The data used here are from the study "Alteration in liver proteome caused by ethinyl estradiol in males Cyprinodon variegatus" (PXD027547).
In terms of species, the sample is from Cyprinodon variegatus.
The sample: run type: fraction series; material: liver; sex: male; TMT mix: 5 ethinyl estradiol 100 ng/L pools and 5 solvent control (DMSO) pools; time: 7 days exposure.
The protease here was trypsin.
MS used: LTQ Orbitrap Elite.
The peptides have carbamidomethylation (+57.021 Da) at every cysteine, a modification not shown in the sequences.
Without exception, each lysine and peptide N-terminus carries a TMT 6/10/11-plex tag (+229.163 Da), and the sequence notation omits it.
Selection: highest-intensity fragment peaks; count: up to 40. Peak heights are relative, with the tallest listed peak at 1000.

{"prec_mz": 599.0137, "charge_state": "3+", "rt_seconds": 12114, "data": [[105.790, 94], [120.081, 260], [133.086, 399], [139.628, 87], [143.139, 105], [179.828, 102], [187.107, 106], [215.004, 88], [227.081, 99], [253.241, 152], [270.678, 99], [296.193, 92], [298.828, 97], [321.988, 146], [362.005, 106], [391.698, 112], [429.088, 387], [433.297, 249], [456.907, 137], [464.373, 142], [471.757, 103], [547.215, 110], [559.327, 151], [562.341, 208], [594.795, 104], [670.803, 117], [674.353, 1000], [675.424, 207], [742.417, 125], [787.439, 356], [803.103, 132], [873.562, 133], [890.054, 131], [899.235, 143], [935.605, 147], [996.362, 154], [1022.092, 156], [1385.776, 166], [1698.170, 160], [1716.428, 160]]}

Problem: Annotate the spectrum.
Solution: 674.353 is b4, 787.439 is b5, 120.081 is imm F, 433.297 is y2, 562.341 is y3, 675.424 is y4, 559.327 is b3

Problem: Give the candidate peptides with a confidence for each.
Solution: {"SLEDIFSVLEGK": "99%"}

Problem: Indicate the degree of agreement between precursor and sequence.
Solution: By calculation the m/z is 599.0133, which means an error of +0.7 ppm.

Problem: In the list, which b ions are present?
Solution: b3, b4 and b5.

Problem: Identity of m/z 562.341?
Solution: m/z 562.341: y3, the last 3 residues (EGK), charge 1+.